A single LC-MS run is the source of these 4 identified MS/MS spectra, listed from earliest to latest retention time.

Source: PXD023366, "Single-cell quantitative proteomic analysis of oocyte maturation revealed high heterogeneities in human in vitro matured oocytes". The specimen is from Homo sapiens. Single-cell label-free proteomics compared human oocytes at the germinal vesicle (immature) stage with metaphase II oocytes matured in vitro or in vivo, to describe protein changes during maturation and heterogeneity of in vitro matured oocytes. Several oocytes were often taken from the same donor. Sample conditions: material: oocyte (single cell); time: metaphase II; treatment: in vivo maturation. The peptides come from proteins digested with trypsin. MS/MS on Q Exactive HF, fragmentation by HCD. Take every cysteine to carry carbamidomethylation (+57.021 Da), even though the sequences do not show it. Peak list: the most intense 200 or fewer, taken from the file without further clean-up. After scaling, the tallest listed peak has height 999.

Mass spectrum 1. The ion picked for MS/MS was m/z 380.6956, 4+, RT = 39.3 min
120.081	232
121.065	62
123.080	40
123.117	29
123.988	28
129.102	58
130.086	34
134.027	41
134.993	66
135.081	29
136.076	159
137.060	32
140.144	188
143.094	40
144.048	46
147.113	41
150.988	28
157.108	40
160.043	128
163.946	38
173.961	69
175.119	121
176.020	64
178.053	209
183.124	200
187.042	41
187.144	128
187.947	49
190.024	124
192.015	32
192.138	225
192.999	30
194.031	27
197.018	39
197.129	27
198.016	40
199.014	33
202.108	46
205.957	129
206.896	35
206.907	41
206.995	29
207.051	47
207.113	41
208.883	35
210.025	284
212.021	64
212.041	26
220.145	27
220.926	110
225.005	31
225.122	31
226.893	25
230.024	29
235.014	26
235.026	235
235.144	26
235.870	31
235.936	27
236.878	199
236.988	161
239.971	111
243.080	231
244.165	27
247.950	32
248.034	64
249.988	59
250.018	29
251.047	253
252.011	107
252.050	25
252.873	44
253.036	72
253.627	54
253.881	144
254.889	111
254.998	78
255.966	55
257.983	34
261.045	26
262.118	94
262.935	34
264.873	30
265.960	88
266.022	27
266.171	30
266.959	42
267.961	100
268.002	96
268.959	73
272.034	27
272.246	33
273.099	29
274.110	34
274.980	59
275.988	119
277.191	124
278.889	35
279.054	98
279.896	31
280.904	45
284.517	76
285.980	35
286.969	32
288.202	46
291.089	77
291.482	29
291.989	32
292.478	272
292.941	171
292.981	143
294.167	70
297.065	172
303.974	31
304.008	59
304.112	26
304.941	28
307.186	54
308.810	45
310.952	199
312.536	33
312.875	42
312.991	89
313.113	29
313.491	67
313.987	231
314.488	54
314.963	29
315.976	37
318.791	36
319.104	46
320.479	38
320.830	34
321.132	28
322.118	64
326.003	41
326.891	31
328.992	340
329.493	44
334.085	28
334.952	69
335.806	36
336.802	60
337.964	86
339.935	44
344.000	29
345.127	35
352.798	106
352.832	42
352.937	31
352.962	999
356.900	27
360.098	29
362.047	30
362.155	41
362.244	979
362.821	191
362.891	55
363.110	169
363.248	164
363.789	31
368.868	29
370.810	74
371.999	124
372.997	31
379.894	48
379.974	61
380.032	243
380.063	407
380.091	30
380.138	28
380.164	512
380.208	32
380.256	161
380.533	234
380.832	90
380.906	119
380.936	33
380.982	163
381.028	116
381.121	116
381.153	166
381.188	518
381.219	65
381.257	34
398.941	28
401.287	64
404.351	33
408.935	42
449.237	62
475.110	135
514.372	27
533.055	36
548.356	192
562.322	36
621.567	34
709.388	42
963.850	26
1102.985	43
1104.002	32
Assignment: FNFPAAYFIHHR, 90%
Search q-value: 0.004
Neutral mass: 1518.753 Da
Matched peaks:
120.08: imm(F)
136.08: imm(Y)
157.11: y1-18
175.12: y1
225.12: y3(2+)
262.12: b2
294.17: y2-18
449.24: y3
562.32: y4
709.39: y5

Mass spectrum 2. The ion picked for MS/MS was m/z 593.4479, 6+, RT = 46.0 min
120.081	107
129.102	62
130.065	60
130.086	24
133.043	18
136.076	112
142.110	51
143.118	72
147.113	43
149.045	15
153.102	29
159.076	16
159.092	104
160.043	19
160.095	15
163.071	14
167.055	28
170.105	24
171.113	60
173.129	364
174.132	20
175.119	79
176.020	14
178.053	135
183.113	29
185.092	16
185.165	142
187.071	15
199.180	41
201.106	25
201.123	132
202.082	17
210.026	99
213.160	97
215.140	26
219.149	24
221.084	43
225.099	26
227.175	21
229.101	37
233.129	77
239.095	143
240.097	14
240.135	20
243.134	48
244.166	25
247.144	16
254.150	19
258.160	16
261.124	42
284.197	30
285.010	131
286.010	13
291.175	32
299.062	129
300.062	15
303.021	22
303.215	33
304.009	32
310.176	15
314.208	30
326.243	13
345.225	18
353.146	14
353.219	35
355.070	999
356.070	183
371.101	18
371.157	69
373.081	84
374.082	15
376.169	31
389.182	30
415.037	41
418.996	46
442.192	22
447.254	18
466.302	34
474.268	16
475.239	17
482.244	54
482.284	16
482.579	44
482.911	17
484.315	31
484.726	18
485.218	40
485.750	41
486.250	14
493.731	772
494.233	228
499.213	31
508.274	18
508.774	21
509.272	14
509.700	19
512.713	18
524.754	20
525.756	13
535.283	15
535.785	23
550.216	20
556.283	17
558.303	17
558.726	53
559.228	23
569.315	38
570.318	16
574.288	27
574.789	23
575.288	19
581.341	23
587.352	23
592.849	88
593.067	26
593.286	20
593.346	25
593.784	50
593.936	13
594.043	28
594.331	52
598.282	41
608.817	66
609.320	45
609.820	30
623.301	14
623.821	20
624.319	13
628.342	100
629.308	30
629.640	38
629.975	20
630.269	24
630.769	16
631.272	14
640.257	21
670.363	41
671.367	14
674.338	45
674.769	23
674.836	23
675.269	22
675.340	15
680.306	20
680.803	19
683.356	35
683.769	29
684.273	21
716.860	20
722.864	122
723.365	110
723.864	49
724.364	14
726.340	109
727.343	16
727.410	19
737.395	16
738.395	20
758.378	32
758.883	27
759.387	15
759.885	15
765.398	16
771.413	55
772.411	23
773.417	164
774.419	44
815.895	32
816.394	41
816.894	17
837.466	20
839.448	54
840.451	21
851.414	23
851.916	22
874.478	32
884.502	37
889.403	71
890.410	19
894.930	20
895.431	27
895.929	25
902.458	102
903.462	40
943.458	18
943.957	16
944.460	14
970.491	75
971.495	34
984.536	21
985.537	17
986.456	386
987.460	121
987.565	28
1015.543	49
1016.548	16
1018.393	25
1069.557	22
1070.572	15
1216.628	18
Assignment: KEDEHSSTSDYSLICWHHICSVLTTSGHLR, 90%
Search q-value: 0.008
Neutral mass: 3554.644 Da
Matched peaks:
133.04: imm(C(cam))
136.08: imm(Y)
159.09: imm(W)
160.10: imm(W) iso1
175.12: y1
233.13: y4-17(2+)
240.14: b2-18
482.28: y4
550.22: b10-17(2+)
558.73: b10(2+)
559.23: b10(2+) iso1
569.32: y5
570.32: y5 iso1
640.26: b11(2+)
670.36: y6
671.37: y6 iso1
674.77: b12-18(2+)
675.27: b12-18(2+) iso1
683.77: b12(2+)
684.27: b12(2+) iso1
771.41: y7
772.41: y7 iso1
884.50: y8
902.46: y15(2+)

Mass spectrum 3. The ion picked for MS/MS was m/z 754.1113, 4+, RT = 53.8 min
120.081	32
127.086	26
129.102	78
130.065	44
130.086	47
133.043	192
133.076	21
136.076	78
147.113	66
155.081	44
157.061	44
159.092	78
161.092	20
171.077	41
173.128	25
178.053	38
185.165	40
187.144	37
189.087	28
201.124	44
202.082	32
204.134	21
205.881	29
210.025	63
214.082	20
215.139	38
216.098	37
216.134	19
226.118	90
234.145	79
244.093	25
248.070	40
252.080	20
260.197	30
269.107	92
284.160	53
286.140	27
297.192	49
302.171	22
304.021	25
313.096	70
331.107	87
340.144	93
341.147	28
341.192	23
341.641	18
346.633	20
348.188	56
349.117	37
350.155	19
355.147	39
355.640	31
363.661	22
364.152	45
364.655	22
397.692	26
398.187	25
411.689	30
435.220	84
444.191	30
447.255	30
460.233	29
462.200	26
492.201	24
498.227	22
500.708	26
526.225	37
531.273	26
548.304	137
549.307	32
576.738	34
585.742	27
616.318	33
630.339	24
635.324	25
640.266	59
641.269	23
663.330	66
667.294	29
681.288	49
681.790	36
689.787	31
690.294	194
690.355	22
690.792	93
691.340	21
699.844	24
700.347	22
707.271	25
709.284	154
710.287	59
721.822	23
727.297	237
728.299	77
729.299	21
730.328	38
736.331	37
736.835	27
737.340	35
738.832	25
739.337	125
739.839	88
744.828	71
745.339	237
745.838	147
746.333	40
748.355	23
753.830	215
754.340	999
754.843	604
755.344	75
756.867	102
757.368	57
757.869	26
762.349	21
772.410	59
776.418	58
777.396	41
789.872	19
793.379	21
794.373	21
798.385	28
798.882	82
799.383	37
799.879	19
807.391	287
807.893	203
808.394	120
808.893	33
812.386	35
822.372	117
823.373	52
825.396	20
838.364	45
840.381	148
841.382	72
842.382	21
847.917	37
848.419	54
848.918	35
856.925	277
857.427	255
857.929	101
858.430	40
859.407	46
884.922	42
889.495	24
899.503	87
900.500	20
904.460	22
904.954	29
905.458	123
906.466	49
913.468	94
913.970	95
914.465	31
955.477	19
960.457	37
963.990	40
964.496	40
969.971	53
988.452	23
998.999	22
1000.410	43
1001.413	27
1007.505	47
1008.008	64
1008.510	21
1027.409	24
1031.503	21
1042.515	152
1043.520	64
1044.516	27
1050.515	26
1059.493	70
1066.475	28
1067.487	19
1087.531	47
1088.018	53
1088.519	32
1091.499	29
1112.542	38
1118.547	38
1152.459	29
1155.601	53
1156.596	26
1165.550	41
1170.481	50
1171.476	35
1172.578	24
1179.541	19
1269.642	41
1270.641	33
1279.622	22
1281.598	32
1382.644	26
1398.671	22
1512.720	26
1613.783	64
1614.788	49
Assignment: MHAWNSICSTLVTNENLHELDLSNSK, 99%
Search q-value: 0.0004
Neutral mass: 3012.416 Da
Matched peaks:
129.10: y1-18
130.09: y1-17
133.04: imm(C(cam))
147.11: y1
159.09: imm(W)
161.09: internal ST-28
171.08: internal ST-18
173.13: internal SI-28
187.14: internal TL-28
189.09: internal ST
201.12: internal SI
202.08: internal NS
215.14: internal TL
216.10: internal TN
216.13: y2-18
234.15: y2
244.09: internal NE
248.07: internal CS
269.11: b2
284.16: internal STL-18
302.17: internal STL
331.11: internal CST-18
340.14: b3
341.15: b3 iso1
348.19: y3
349.12: internal CST
355.15: b6-18(2+)
355.64: b6-17(2+)
364.15: b6(2+)
364.66: b6(2+) iso1
411.69: b7-18(2+)
435.22: y4
462.20: internal ICST
492.20: b8-17(2+)
498.23: a4
500.71: b8(2+)
526.23: b4
531.27: y5-17
548.30: y5
549.31: y5 iso1
585.74: b10-18(2+)
635.32: y11(2+)
640.27: b5
641.27: b5 iso1
663.33: y6
691.34: y12-17(2+)
699.84: y12(2+)
700.35: y12(2+) iso1
709.28: b6-18
710.29: b6-18 iso1
727.30: b6
728.30: b6 iso1
729.30: b6 iso2
748.36: y13-17(2+)
756.87: y13(2+)
757.37: y13(2+) iso1
757.87: y13(2+) iso2
776.42: y7
798.39: y14-18(2+)
798.88: y14-17(2+)
799.38: y14-17(2+) iso1
799.88: y14-17(2+) iso2
807.39: y14(2+)
807.89: y14(2+) iso1
808.39: y14(2+) iso2
808.89: y14(2+) iso3
812.39: a7
822.37: b7-18
823.37: b7-18 iso1
840.38: b7
841.38: b7 iso1
842.38: b7 iso2
847.92: y15-18(2+)
848.42: y15-17(2+)
848.92: y15-17(2+) iso1
856.93: y15(2+)
857.43: y15(2+) iso1
857.93: y15(2+) iso2
858.43: y15(2+) iso3
904.46: y16-18(2+)
904.95: y16-17(2+)
905.46: y8
906.47: y8 iso1
913.47: y16(2+)
913.97: y16(2+) iso1
914.47: y16(2+) iso2
955.48: y17-17(2+)
963.99: y17(2+)
964.50: y17(2+) iso1
999.00: y18-17(2+)
1000.41: b8
1001.41: b8 iso1
1007.51: y18(2+)
1008.01: y18(2+) iso1
1008.51: y18(2+) iso2
1042.52: y9
1043.52: y9 iso1
1044.52: y9 iso2
1087.53: y19(2+)
1155.60: y10
1156.60: y10 iso1
1170.48: b10-18
1171.48: b10-18 iso1
1269.64: y11
1270.64: y11 iso1
1281.60: b22-17(2+)
1382.64: b12-18
1512.72: y13
1613.78: y14
1614.79: y14 iso1
Looks chimeric with: GPAVGIDLGTTYSCVGVFQHGK (3+, m/z 755.05): b2 155.08, y2 204.13, b3 226.12, y3 341.19, y5 616.32, y7 772.41, y9 1031.50, y10 1118.55

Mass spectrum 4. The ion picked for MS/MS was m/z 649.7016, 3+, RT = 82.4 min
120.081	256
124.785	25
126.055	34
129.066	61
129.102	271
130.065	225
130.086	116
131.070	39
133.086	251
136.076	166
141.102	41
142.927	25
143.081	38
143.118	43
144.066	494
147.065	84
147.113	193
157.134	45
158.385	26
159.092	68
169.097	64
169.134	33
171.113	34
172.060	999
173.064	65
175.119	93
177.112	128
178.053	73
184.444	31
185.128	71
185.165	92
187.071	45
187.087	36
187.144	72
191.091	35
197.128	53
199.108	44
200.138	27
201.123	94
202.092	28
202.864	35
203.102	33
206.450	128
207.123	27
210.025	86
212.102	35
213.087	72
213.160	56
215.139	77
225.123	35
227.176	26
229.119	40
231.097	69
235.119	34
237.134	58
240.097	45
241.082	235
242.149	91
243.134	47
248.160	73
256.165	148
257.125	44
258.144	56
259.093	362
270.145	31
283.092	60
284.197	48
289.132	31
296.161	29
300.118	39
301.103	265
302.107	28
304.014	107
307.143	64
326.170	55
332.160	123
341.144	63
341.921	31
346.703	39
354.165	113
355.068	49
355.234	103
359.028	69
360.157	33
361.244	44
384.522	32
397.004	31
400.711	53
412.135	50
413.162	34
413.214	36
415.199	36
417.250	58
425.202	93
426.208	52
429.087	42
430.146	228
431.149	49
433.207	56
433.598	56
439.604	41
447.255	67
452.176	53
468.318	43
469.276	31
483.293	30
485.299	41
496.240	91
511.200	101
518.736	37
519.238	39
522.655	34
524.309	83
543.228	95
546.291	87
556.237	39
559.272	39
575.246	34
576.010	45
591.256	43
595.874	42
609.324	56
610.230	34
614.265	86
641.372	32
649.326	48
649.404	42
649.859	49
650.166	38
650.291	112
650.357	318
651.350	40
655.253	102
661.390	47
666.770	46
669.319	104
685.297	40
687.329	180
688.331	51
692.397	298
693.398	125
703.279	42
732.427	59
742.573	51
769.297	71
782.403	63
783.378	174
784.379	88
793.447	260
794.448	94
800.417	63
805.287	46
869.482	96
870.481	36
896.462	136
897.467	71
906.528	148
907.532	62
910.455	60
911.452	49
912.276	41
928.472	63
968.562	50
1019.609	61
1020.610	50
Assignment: QQTESLLQLLTPAYITK, 99%
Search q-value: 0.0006
Neutral mass: 1946.083 Da
Matched peaks:
129.10: y1-18
130.09: y1-17
136.08: imm(Y)
147.11: y1
240.10: b2-17
248.16: y2
257.13: b2
270.15: internal TPA
332.16: internal PAY
341.14: b3-17
346.70: y6(2+)
355.23: internal LLQ
361.24: y3
433.21: internal TPAY
468.32: internal LLQL
524.31: y4
546.29: internal PAYIT
556.24: b5-18
669.32: b6-18
687.33: b6
688.33: b6 iso1
692.40: y6
693.40: y6 iso1
782.40: b7-18
793.45: y7
794.45: y7 iso1
800.42: b7
906.53: y8
907.53: y8 iso1
910.46: b8-18
911.45: b8-18 iso1
928.47: b8
1019.61: y9
1020.61: y9 iso1